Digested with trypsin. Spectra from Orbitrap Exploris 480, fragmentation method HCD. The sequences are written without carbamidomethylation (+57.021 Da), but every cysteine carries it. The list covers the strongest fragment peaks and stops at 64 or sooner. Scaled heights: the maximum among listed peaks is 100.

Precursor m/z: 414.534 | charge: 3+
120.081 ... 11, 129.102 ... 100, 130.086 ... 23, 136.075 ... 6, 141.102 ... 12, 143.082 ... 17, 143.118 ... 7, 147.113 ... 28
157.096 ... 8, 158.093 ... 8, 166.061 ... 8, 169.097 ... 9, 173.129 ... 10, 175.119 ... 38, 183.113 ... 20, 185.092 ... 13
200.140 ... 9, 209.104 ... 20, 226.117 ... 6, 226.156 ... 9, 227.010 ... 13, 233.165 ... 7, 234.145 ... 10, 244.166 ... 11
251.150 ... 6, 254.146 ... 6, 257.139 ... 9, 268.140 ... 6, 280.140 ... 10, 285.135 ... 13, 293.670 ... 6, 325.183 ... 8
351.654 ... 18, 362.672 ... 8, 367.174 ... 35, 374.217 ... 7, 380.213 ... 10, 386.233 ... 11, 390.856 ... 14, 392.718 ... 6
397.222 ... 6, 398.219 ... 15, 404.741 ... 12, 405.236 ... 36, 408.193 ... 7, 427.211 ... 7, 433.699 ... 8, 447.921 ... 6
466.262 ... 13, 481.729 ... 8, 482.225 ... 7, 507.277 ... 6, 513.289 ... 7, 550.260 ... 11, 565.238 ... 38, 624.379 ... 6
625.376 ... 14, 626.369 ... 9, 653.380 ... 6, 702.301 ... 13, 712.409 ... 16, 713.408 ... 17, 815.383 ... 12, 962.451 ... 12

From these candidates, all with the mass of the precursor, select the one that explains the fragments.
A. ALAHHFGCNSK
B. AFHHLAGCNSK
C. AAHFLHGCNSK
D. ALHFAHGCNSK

Final answer: C, AAHFLHGCNSK. b and y ion matches: 3 for A, 3 for B, 13 for C and 5 for D.

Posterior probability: 0.99
Assigned peaks:
147.11  y1+ +K
234.15  y2+ +S
565.24  y5+ +GCN
702.30  y6+ +H
351.65  y6++
815.38  y7+ +L
408.19  y7++
962.45  y8+ +F
481.73  y8++
550.26  y9++ +H
367.17  y9+++
390.86  y10+++ +A
143.08  b2+ +AA
280.14  b3+ +H
427.21  b4+ +F
129.10  y1-H2O+
130.09  y1-NH3+
398.22  HFL internal
120.08  F immonium